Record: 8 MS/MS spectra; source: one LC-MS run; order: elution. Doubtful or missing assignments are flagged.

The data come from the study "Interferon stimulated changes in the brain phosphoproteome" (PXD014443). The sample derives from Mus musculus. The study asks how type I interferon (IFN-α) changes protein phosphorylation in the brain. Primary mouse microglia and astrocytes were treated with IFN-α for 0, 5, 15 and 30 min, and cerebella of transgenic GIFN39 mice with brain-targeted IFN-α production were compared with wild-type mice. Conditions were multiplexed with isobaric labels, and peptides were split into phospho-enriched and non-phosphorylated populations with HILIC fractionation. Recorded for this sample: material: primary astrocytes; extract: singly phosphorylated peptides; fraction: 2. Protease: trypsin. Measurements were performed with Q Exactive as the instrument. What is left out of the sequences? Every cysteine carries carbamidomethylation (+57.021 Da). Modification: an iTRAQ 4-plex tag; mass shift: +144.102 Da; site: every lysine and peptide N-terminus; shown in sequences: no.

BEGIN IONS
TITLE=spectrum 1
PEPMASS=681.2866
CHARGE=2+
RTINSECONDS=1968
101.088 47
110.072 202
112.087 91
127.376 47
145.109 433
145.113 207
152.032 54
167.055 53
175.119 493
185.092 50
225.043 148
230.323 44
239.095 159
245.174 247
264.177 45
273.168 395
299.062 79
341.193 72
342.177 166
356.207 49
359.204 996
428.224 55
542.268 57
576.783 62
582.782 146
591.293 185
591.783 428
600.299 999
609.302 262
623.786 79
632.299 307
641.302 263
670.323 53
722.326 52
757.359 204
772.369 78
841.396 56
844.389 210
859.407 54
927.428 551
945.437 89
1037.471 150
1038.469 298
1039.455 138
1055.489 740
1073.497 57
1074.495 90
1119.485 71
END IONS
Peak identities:
* 175.119 = y1
* 359.204 = y3
* 273.168 = b1
* 722.326 = b5
* 341.193 = y3-H2O
* 342.177 = y3-NH3
* 428.224 = y4-H3PO4
* 542.268 = y5-H3PO4
* 670.323 = y6-H3PO4
* 757.359 = y7-H3PO4
* 844.389 = y8-H3PO4
* 356.207 = b2-CH4SO
* 772.369 = b6-CH4SO
* 245.174 = a1
* 632.299 = precursor-H3PO4 2+
* 112.087 = Imm-R-NH3
* 145.109 = intact tag
What it could be:
1) QM[Oxidation]SSQNS[Phospho]PSR (prob. 99%)

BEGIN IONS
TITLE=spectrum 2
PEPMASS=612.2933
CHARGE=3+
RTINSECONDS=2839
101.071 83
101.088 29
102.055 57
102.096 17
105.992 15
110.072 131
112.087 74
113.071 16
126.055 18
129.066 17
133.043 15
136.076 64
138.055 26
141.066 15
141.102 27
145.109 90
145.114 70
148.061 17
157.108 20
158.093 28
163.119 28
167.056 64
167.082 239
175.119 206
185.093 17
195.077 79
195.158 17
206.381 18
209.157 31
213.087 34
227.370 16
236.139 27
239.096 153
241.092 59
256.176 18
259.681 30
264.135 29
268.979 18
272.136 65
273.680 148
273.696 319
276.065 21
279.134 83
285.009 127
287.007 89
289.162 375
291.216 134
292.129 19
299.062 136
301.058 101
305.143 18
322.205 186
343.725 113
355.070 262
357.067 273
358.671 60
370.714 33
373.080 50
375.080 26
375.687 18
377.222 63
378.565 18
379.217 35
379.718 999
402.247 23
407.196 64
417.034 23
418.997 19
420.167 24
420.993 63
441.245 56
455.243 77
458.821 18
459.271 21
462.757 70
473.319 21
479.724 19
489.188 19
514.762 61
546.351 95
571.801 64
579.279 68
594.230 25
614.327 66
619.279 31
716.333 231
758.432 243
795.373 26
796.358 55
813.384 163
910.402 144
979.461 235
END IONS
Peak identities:
* 175.119 = y1
* 289.162 = y2
* 619.279 = y5
* 716.333 = y6
* 358.671 = y6 2+
* 813.384 = y7
* 407.196 = y7 2+
* 209.157 = b1 2+
* 546.351 = b2
* 273.680 = b2 2+
* 322.205 = b3 2+
* 758.432 = b4
* 379.718 = b4 2+
* 157.108 = y1-H2O
* 158.093 = y1-NH3
* 272.136 = y2-NH3
* 795.373 = y7-H2O
* 796.358 = y7-NH3
* 979.461 = y9-H3PO4
* 370.714 = b4-H2O 2+
* 462.757 = b6-H3PO4 2+
* 167.082 = PS-H2O internal
* 185.093 = PS internal
* 213.087 = PD internal
* 101.071 = Imm-Q
* 102.055 = Imm-E
* 112.087 = Imm-R-NH3
* 145.109 = intact tag
What it could be:
1) KEPDPS[Phospho]PPSQDNR (prob. 99%)

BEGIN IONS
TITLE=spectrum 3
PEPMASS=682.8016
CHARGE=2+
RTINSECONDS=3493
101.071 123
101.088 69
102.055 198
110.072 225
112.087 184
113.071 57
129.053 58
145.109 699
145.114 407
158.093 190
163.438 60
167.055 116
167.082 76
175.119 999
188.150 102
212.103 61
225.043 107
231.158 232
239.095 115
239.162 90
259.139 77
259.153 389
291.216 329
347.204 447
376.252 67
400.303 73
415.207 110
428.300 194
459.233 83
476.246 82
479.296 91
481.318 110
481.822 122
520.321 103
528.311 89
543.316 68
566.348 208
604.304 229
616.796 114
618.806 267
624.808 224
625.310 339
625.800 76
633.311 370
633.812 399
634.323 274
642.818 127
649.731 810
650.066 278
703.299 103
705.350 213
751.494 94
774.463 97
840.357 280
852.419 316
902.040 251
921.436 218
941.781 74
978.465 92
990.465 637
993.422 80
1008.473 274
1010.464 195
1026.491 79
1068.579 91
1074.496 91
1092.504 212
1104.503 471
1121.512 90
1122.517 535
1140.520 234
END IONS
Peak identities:
* 175.119 = y1
* 347.204 = y3
* 476.246 = y4
* 604.304 = y5
* 705.350 = y6
* 852.419 = y7
* 259.153 = b1
* 158.093 = y1-NH3
* 259.139 = y2-NH3
* 921.436 = y8-H3PO4
* 1008.473 = y9-H3PO4
* 415.207 = b3-H3PO4
* 1092.504 = b9-H3PO4
* 231.158 = a1
* 633.812 = precursor-H3PO4 2+
* 101.071 = Imm-Q
* 102.055 = Imm-E
* 112.087 = Imm-R-NH3
* 145.109 = intact tag
What it could be:
1) NSS[Phospho]FTQEATR (prob. 95%)
2) NS[Phospho]SFTQEATR (prob. 5%)

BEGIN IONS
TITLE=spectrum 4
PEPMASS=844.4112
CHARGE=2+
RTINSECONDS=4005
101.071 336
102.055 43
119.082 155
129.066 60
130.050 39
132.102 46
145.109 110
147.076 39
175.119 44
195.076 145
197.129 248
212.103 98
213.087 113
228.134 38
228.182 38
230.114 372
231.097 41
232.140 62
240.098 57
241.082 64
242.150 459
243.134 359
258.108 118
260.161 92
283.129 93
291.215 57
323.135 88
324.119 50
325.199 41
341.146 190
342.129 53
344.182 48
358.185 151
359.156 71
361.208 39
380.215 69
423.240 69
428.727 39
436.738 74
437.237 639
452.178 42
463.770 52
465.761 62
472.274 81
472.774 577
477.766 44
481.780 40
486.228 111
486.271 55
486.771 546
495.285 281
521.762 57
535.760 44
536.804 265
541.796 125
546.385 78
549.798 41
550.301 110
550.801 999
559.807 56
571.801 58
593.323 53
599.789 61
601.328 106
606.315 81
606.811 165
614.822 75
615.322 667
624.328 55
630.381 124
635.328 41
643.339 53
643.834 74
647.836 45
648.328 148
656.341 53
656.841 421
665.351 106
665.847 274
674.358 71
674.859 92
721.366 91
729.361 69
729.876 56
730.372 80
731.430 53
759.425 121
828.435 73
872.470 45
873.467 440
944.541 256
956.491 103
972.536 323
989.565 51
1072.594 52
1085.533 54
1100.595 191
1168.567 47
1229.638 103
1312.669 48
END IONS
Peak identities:
* 132.102 = y1
* 260.161 = y2
* 361.208 = y3
* 232.140 = b1
* 486.228 = b6 2+
* 535.760 = b7 2+
* 599.789 = b8 2+
* 242.150 = y2-H2O
* 243.134 = y2-NH3
* 344.182 = y3-NH3
* 358.185 = b3-H3PO4
* 630.381 = b4-H3PO4
* 759.425 = b5-H3PO4
* 873.467 = b6-H3PO4
* 437.237 = b6-H3PO4 2+
* 972.536 = b7-H3PO4
* 486.771 = b7-H3PO4 2+
* 1100.595 = b8-H3PO4
* 550.801 = b8-H3PO4 2+
* 1229.638 = b9-H3PO4
* 615.322 = b9-H3PO4 2+
* 665.847 = b10-H3PO4 2+
* 729.876 = b11-H3PO4 2+
* 212.103 = TQ-H2O internal
* 213.087 = ET-H2O internal
* 228.134 = VQ internal
* 230.114 = TQ internal
* 231.097 = ET internal
* 240.098 = QE-H2O internal
* 258.108 = QE internal
* 341.146 = QET-H2O internal
* 359.156 = QET internal
* 101.071 = Imm-Q
* 102.055 = Imm-E
* 145.109 = intact tag
* 730.372 = b11-H3PO4 2+ iso1
What it could be:
1) SGS[Phospho]KENVQETQI (prob. 90%)
2) S[Phospho]GSKENVQETQI (prob. 10%)

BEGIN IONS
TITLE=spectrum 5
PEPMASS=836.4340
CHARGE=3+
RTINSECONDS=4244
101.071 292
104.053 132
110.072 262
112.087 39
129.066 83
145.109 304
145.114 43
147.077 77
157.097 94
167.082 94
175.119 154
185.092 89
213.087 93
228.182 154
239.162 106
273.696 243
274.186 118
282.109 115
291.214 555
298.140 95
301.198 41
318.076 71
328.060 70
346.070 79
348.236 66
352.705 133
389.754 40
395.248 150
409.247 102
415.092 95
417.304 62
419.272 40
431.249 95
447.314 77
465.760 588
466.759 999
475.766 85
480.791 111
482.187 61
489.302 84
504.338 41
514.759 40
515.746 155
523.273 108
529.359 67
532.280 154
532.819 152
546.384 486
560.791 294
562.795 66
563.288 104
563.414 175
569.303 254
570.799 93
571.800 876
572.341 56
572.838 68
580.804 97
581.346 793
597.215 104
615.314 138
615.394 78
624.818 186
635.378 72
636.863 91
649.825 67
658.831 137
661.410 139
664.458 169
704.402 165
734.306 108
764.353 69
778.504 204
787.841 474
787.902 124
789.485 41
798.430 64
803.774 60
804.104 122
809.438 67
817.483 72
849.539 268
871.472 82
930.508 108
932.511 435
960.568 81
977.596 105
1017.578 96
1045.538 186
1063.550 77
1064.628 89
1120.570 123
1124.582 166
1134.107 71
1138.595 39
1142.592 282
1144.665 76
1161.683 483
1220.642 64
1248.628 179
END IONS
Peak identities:
* 291.214 = y1
* 563.414 = y2
* 664.458 = y3
* 778.504 = y4
* 389.754 = y4 2+
* 849.539 = y5
* 977.596 = y6
* 489.302 = y6 2+
* 1064.628 = y7
* 532.819 = y7 2+
* 1161.683 = y8
* 581.346 = y8 2+
* 417.304 = b1
* 504.338 = b2
* 635.378 = b3
* 515.746 = b6 2+
* 274.186 = y1-NH3
* 546.384 = y2-NH3
* 273.696 = y2-NH3 2+
* 960.568 = y6-NH3
* 480.791 = y6-NH3 2+
* 1144.665 = y8-NH3
* 572.341 = y8-H2O 2+
* 636.863 = y9-NH3 2+
* 704.402 = b4-H3PO4
* 352.705 = b4-H3PO4 2+
* 817.483 = b5-H3PO4
* 409.247 = b5-H3PO4 2+
* 932.511 = b6-H3PO4
* 466.759 = b6-H3PO4 2+
* 1063.550 = b7-H3PO4
* 532.280 = b7-H3PO4 2+
* 1120.570 = b8-H3PO4
* 560.791 = b8-H3PO4 2+
* 1248.628 = b9-H3PO4
* 624.818 = b9-H3PO4 2+
* 803.774 = precursor-H3PO4 3+
* 157.097 = PS-CO internal
* 167.082 = PS-H2O internal
* 185.092 = PS internal
* 101.071 = Imm-Q
* 104.053 = Imm-M
* 145.109 = intact tag
* 572.838 = y8-H2O 2+ iso1
* 804.104 = precursor-H3PO4 3+ iso1
What it could be:
1) KSMS[Phospho]LDMGQPSQANTKK (prob. 99%)

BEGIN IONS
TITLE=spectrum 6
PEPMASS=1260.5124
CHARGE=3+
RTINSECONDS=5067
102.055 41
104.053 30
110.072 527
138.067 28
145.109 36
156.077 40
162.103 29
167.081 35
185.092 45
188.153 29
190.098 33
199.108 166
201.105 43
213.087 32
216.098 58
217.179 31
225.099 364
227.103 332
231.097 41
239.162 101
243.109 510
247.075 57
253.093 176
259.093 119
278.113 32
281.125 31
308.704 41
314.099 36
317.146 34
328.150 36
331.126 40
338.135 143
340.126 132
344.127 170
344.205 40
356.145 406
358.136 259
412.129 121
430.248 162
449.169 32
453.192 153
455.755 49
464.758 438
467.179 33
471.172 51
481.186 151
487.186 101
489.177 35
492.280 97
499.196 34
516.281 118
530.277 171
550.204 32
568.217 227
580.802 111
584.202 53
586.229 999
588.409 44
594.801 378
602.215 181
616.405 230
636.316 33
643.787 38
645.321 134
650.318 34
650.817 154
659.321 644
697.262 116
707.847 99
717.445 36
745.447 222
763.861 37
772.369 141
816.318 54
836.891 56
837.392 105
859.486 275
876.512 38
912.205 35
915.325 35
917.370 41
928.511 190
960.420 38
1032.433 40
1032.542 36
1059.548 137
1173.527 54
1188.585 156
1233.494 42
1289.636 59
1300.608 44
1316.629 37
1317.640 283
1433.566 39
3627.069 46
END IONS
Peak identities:
* 243.109 = y2
* 358.136 = y3
* 489.177 = y4
* 586.229 = y5
* 816.318 = y7
* 917.370 = y8
* 1233.494 = y11
* 1433.566 = y13
* 344.205 = b2
* 616.405 = b3
* 308.704 = b3 2+
* 745.447 = b4
* 859.486 = b5
* 430.248 = b5 2+
* 643.787 = b8 2+
* 225.099 = y2-H2O
* 340.126 = y3-H2O
* 471.172 = y4-H2O
* 568.217 = y5-H2O
* 697.262 = y6-H2O
* 928.511 = b6-H3PO4
* 464.758 = b6-H3PO4 2+
* 1059.548 = b7-H3PO4
* 530.277 = b7-H3PO4 2+
* 1188.585 = b8-H3PO4
* 594.801 = b8-H3PO4 2+
* 1317.640 = b9-H3PO4
* 659.321 = b9-H3PO4 2+
* 707.847 = b10-H3PO4 2+
* 772.369 = b11-H3PO4 2+
* 836.891 = b12-H3PO4 2+
* 188.153 = a1
* 588.409 = a3
* 199.108 = EP-CO internal
* 213.087 = ET-H2O internal
* 216.098 = SQ internal
* 227.103 = EP internal
* 231.097 = ET internal
* 247.075 = MD internal
* 253.093 = DH internal
* 259.093 = EE internal
* 317.146 = TTN internal
* 328.150 = TEP internal
* 331.126 = DSQ internal
* 338.135 = EEP-H2O internal
* 344.127 = PMD internal
* 356.145 = EEP internal
* 481.186 = PMDH internal
* 487.186 = MEEP internal
* 602.215 = PEEMD internal
* 102.055 = Imm-E
* 104.053 = Imm-M
* 110.072 = Imm-H
* 145.109 = intact tag
* 837.392 = b12-H3PO4 2+ iso1
What it could be:
1) AQKENS[Phospho]MEEPEEMDSQDAETTNTTEPMDHS (prob. 99%)

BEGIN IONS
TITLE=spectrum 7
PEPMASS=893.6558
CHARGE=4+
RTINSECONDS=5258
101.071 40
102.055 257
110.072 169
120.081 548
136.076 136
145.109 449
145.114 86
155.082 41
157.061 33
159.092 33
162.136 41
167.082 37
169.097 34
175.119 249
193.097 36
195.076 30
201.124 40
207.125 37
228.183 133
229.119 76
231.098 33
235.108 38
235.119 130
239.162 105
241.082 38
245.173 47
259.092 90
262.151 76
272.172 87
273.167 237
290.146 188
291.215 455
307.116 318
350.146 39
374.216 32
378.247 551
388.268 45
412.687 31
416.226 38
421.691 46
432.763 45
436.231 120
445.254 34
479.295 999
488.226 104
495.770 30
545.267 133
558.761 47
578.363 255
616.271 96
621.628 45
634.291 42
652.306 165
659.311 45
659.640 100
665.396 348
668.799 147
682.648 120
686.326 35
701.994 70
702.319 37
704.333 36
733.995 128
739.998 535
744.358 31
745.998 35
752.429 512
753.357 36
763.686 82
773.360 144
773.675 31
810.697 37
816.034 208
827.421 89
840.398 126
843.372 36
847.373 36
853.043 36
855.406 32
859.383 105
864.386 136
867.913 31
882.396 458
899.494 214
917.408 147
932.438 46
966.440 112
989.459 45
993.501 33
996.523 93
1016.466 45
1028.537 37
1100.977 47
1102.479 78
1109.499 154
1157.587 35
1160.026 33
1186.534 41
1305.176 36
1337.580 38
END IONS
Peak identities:
* 291.215 = y1
* 378.247 = y2
* 479.295 = y3
* 578.363 = y4
* 665.396 = y5
* 752.429 = y6
* 899.494 = y7
* 1028.537 = y8
* 1157.587 = y9
* 273.167 = b1
* 436.231 = b2
* 652.306 = b4
* 753.357 = b5
* 882.396 = b6
* 558.761 = b8 2+
* 616.271 = b9 2+
* 621.628 = b13 3+
* 659.640 = b14 3+
* 1100.977 = b16 2+
* 634.291 = b4-H2O
* 864.386 = b6-H2O
* 1109.499 = b17-H3PO4 2+
* 245.173 = a1
* 201.124 = VT internal
* 207.125 = PH-CO internal
* 229.119 = VE internal
* 231.098 = ET internal
* 235.108 = FS internal
* 235.119 = PH internal
* 241.082 = EE-H2O internal
* 259.092 = EE internal
* 350.146 = PHD internal
* 101.071 = Imm-Q
* 102.055 = Imm-E
* 110.072 = Imm-H
* 120.081 = Imm-F
* 136.076 = Imm-Y
* 145.109 = intact tag
What it could be:
1) QYSETEPHDTKEENS[Phospho]GDVEEFSSVTSK (prob. 70%)
2) QYSETEPHDT[Phospho]KEENSGDVEEFSSVTSK (prob. 25%)

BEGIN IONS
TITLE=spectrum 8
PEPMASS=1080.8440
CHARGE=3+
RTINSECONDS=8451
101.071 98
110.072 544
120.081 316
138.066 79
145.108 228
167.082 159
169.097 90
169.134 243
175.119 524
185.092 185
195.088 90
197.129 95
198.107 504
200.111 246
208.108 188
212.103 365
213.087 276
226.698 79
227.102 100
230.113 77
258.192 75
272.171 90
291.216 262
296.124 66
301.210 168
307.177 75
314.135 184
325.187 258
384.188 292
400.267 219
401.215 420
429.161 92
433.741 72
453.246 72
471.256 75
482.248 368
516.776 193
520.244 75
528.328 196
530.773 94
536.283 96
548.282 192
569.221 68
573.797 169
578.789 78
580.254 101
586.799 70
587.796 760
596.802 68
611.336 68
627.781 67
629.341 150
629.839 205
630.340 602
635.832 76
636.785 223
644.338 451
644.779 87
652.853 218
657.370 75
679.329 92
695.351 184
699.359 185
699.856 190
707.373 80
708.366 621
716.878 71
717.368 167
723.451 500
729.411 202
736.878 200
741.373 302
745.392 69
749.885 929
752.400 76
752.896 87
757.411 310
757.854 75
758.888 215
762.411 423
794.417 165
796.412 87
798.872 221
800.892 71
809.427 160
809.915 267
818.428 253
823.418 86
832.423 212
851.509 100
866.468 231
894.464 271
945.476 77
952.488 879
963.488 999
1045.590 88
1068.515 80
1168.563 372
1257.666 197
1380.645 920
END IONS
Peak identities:
* 175.119 = y1
* 401.215 = y3
* 548.282 = y4
* 695.351 = y5
* 794.417 = y6
* 952.488 = y8
* 1168.563 = y10
* 1380.645 = y12
* 301.210 = b1
* 629.341 = b5
* 757.411 = b6
* 894.464 = b7
* 636.785 = b10 2+
* 384.188 = y3-NH3
* 611.336 = b5-H2O
* 963.488 = b8-H3PO4
* 482.248 = b8-H3PO4 2+
* 530.773 = b9-H3PO4 2+
* 587.796 = b10-H3PO4 2+
* 627.781 = b10-H2O 2+
* 644.338 = b11-H3PO4 2+
* 708.366 = b12-H3PO4 2+
* 758.888 = b13-H3PO4 2+
* 798.872 = b13-H2O 2+
* 832.423 = b14-H3PO4 2+
* 729.411 = a6
* 866.468 = a7
* 167.082 = PS-H2O internal
* 169.134 = VP-CO internal
* 185.092 = PS internal
* 197.129 = VP internal
* 212.103 = PN internal
* 213.087 = PD internal
* 227.102 = PE internal
* 230.113 = QT internal
* 296.124 = PDT-H2O internal
* 314.135 = PDT internal
* 325.187 = PNL internal
* 429.161 = PDTD internal
* 453.246 = PNLQ internal
* 101.071 = Imm-Q
* 110.072 = Imm-H
* 120.081 = Imm-F
* 145.108 = intact tag
What it could be:
1) RPSGSQHS[Phospho]PNLQTFVPDTDGTVFFPER (prob. 99%)